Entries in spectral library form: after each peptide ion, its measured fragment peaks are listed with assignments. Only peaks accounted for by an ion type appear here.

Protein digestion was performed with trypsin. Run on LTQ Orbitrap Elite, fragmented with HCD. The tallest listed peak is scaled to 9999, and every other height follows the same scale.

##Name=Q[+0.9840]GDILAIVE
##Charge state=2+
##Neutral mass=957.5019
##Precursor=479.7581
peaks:
• 284.088:2000 "b3-H2O"
• 302.110:1806 "b3"
• 397.183:3439 "b4-H2O"
• 415.174:2349 "b4"
• 528.277:1936 "b5"
• 581.303:5037 "b6-H2O"
• 599.300:9999 "b6"
• 694.398:786 "b7-H2O"
Conf.: 0.99